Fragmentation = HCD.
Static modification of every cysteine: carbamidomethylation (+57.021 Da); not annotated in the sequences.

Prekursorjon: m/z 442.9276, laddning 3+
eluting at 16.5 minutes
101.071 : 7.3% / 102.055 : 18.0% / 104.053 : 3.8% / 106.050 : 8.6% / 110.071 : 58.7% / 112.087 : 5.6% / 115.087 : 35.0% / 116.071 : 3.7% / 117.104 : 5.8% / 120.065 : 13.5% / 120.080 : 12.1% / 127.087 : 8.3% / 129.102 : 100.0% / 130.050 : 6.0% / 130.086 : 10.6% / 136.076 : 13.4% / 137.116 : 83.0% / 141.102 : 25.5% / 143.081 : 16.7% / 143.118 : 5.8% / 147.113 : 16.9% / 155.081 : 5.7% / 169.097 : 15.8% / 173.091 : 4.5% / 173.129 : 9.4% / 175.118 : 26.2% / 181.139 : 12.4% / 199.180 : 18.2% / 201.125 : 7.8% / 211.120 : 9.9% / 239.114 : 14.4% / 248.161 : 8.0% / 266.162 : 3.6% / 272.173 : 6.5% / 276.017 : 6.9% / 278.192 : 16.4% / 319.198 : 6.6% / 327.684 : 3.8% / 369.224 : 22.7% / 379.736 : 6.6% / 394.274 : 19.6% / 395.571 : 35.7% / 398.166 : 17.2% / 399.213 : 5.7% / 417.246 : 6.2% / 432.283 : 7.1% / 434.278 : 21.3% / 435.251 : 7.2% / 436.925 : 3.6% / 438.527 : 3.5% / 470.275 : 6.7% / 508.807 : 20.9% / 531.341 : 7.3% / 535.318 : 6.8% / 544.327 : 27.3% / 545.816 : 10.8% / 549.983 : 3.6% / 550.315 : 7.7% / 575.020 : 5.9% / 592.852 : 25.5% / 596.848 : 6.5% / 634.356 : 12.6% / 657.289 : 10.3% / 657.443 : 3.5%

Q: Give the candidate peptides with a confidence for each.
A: {"AAPAGGDKKVIATK": 0.99}

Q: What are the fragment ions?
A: [(147.113, "y1"), (248.161, "y2"), (319.198, "y3"), (432.283, "y4"), (394.274, "y7++"), (508.807, "y10++"), (544.327, "y11++"), (592.852, "y12++"), (395.571, "y12+++"), (143.081, "b2"), (129.102, "y1-H2O"), (130.086, "y1-NH3"), (116.071, "y2-NH3++"), (535.318, "y11-H2O++"), (115.087, "a2"), (436.925, "precursor-H2O+++"), (398.166, "int(PAGGD)")]